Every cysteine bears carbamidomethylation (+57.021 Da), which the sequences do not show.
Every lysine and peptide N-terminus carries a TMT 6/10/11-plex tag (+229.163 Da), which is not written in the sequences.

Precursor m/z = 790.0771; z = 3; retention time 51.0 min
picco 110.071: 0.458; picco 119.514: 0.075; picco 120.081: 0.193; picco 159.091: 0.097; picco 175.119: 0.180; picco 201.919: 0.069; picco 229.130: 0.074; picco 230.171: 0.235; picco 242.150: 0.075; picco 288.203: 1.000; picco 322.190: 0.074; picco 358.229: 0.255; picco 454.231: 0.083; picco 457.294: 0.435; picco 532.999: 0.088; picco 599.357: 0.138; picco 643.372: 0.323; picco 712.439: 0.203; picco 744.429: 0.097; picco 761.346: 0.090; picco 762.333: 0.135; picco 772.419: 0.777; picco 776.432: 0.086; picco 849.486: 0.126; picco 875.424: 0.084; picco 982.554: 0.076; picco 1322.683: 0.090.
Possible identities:
1) QVWEPLQDTEHLIM(+15.99)DLR - 0.99
Modified residues: oxidation on M14; Chemical formula: C102[13C]4H167N26[15N]O32S; Error: -0.0 ppm; Explained intensity: 76%; Bonds covered: 8 of 16; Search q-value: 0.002; Protein match: Retinol-binding protein 3 (RBP3, P10745); Location: 463-479; Organism: Homo sapiens; Order taken from the database: P5-L6, Q7-H11, L12-D15
Peak labels:
m/z 175.119: y1
m/z 288.203: y2
m/z 776.432: y6
m/z 358.229: b1
m/z 457.294: b2
m/z 643.372: b3
m/z 772.419: b4
m/z 982.554: b6
m/z 712.439: y6-CH4SO
m/z 242.150: int(LQ)
m/z 454.231: int(PLQD)
m/z 110.071: immonium H
m/z 159.091: immonium W
m/z 230.171: cleaved tag

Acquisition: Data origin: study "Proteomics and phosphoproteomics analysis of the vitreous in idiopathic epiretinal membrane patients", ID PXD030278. Taxonomy: Homo sapiens. The proteins underwent trypsin digestion. Spectra were recorded on Orbitrap Exploris 480 using HCD fragmentation.